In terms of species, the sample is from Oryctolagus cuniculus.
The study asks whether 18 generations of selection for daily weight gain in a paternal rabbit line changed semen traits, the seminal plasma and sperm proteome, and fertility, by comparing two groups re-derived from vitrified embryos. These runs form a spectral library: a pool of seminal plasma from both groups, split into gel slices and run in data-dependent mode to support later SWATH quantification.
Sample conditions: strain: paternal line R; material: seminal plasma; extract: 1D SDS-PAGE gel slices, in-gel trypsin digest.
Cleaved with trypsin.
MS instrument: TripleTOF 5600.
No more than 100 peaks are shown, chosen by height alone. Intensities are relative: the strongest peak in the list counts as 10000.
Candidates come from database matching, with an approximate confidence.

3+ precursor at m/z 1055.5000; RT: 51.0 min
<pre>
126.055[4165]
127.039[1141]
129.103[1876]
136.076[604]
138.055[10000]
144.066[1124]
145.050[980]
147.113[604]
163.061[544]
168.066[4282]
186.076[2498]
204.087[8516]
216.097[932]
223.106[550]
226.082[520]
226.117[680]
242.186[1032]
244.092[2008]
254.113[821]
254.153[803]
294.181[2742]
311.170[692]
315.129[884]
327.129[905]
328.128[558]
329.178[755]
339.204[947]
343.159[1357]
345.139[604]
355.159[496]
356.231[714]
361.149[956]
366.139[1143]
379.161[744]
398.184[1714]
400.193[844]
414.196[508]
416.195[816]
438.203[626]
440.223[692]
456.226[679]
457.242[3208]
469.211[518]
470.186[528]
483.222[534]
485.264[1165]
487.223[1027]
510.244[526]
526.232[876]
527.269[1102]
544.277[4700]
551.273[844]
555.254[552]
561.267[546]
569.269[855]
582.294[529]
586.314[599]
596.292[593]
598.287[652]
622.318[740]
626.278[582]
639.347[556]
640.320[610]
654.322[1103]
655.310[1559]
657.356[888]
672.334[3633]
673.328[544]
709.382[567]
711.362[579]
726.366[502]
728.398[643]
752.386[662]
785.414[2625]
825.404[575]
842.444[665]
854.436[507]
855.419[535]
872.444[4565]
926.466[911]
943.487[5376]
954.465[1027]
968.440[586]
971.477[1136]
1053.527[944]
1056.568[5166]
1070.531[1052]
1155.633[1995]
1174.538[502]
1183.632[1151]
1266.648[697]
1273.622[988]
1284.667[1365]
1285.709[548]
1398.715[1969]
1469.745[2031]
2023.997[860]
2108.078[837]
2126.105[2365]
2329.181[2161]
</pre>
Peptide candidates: {"LKNETAANEVLASIQSYFK plus an N-glycan near 1038 Da; its composition is open": "good"}
Ions assigned: 129.103 y1-H2O | 136.076 Y immonium | 138.055 ox HexNAc fragment | 144.066 ox HexNAc fragment | 147.113 y1 | 168.066 ox HexNAc-2H2O | 186.076 ox HexNAc-H2O | 204.087 ox HexNAc | 216.097 int(QS) | 226.082 int(NE-H2O) | 242.186 b2 | 244.092 int(NE) | 294.181 y2 | 315.129 int(ANE) | 327.129 int(NET-H2O) | 329.178 b6^2 | 339.204 b3-NH3 | 343.159 int(NEV) | 345.139 int(NET) | 356.231 b3 | 361.149 int(QSY-H2O) | 366.139 ox HexHexNAc | 379.161 int(QSY) | 414.196 int(ANEV) | 440.223 y3-NH3 | 457.242 y3 | 485.264 b4 | 527.269 b10-NH3^2 | 544.277 y4 | 586.314 b5 | 639.347 b6-H2O | 640.320 b6-NH3 | 654.322 y5-H2O | 655.310 y5-NH3 | 657.356 b6 | 672.334 y5 | 709.382 Y0^3 | 711.362 b7-NH3 | 726.366 y13-H2O^2 | 728.398 b7 | 785.414 y6 | 825.404 b8-NH3 | 842.444 b8 | 854.436 y7-H2O | 855.419 y7-NH3 | 872.444 y7 | 926.466 y8-NH3 | 943.487 y8 | 954.465 b9-NH3 | 971.477 b9 | 1053.527 b10-NH3 | 1070.531 b10 | 1155.633 y10 | 1183.632 b11 | 1266.648 y11-H2O | 1284.667 y11 | 1398.715 y12 | 1469.745 y13 | 2126.105 Y0 | 2329.181 Y1